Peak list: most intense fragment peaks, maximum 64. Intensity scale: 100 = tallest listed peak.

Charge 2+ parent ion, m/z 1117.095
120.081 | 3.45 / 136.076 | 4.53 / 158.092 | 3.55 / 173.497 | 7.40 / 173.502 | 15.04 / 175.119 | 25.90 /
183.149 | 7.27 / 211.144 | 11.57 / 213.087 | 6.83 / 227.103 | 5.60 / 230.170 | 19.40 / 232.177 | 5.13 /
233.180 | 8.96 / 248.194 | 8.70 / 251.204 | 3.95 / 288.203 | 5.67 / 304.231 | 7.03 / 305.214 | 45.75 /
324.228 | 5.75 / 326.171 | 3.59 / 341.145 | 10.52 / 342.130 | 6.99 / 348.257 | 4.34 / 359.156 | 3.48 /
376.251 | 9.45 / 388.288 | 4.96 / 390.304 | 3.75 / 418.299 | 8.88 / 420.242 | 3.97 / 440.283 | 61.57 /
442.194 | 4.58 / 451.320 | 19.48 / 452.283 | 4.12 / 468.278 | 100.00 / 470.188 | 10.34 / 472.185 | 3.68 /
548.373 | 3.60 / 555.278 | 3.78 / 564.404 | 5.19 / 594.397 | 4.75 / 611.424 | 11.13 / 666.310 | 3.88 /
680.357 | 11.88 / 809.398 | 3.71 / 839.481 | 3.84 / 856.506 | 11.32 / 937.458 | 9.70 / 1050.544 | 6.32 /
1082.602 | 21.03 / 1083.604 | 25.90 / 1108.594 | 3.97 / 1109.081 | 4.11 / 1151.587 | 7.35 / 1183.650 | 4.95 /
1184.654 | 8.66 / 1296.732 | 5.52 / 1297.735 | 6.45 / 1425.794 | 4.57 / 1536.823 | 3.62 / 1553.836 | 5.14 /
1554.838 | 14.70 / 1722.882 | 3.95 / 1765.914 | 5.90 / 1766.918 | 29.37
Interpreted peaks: 175.119 y1, 288.203 y2, 611.424 y5, 856.506 y7, 1082.602 y9, 1183.650 y10, 1296.732 y11, 1553.836 y13, 1765.914 y15, 468.278 b1, 680.357 b3, 809.398 b4, 937.458 b5, 1050.544 b6, 1151.587 b7, 158.092 y1-NH3, 594.397 y5-NH3, 839.481 y7-NH3, 440.283 a1, 183.149 int. PL-CO, 211.144 int. PL, 213.087 int. PD, 227.103 int. PE, 324.228 int. PLI, 341.145 int. PEN, 342.130 int. PDE, 442.194 int. TPEN, 470.188 int. PDEQ, 472.185 int. PENM, 136.076 immonium Y, 305.214 cleaved tag, 1083.604 y9 iso1, 1297.735 y11 iso1
Putative IDs:
- [TMTpro]-YPDEQLTPENMPLILR: 99%
Modifications: a TMTpro tag on the N-terminus | Formula: C94[13C]7H162N22[15N]2O30S | Monoisotopic mass: 2232.1785 Da | Cleavages seen: 10 of 15 | Precursor neutral mass: 2232.175 Da

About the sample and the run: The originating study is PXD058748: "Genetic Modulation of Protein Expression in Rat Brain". Organism of origin: Rattus norvegicus. Sample details: material: whole brain. Digested with trypsin. The peptide ions were fragmented by HCD; the mass spectrometer was Orbitrap Fusion.